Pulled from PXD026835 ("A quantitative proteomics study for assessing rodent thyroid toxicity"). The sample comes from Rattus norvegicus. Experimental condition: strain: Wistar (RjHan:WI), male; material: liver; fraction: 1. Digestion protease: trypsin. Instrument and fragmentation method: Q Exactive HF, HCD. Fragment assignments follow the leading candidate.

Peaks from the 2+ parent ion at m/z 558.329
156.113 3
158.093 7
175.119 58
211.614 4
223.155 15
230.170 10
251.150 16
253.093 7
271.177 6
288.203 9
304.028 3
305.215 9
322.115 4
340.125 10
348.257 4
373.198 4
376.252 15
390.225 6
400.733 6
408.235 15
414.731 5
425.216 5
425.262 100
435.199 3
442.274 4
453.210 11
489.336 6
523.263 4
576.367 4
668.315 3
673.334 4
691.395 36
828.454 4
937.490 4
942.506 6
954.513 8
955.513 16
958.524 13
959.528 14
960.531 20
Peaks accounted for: 158.09: y1-17; 175.12: y1; 223.16: int(HI-28); 251.15: int(HI); 253.09: int(DH); 271.18: y2-17; 288.20: y2; 305.22: tag ion; 322.12: int(SDH-18); 340.13: int(SDH); 348.26: a1; 376.25: b1; 408.24: y3-17; 414.73: b5^2; 425.26: y3; 453.21: int(ISDH); 489.34: b2; 523.26: y4-17; 576.37: b3; 691.40: b4; 828.45: b5
Putative peptide: (tmtpro)-AISDHIR (confidence 99%)
Mods: a TMTpro tag on the N-terminus
Formula: C42[13C]7H83N13[15N]2O14
Calculated mass: 1114.6419 Da
Matched intensity: 71%
Backbone bonds with an ion: 6 of 6
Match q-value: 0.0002
From protein: Malate dehydrogenase, cytoplasmic (Mdh1, O88989)
Location: 249-255
Taxon: Rattus norvegicus
Neutral mass: 1114.643 Da
Order taken from the database: none